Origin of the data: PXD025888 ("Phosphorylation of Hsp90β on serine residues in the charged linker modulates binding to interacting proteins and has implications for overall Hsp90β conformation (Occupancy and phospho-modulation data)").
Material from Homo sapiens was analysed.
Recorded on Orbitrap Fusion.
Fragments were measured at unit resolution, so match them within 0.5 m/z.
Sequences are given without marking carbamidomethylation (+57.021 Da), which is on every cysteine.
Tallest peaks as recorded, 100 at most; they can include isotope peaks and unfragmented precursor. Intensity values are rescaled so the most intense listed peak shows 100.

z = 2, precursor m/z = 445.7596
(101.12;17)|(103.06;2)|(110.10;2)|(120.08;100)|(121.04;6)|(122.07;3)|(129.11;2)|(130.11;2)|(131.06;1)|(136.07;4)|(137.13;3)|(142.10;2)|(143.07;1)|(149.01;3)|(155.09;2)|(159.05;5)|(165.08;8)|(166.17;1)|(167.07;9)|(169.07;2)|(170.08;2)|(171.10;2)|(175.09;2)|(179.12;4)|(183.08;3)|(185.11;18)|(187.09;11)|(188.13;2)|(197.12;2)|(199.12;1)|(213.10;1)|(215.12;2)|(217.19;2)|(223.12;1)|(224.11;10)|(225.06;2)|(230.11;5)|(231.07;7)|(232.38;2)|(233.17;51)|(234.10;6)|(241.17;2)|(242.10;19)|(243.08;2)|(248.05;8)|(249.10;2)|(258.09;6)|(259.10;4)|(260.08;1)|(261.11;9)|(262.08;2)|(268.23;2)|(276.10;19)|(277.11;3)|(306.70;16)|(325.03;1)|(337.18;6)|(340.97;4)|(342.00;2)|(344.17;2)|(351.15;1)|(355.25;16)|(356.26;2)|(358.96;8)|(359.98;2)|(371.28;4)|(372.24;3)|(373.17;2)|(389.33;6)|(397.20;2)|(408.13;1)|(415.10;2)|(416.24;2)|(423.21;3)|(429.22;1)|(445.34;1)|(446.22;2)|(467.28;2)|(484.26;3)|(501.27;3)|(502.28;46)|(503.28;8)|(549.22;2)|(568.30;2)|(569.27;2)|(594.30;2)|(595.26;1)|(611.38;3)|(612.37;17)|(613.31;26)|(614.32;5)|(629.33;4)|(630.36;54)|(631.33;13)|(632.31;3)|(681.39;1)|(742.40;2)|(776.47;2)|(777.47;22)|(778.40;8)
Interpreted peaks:
y1 185.11
y2 242.10
y3 355.25
y4 502.28
y5 630.36
y6 777.47
b2 261.11
y1-H2O 167.07
y2-H2O 224.11
y3-H2O 337.18
y4-H2O 484.26
y5-H2O 612.37
y5-NH3 613.31
b3-H2O 371.28
a2 233.17
immonium F 120.08
y3 isotope 356.26
y4 isotope 503.28
y5-NH3 isotope 614.32
y6 isotope 778.40
Likeliest peptide: LFQFIGR(+10)
P(correct): 99%
Chemical formula: C37[13C]6H65N7[15N]4O9
Theoretical neutral mass: 889.5049 Da
Error: -0.3 ppm
Backbone bonds with an ion: 6 of 6
Organism: Homo sapiens
Stretches of unproven order: none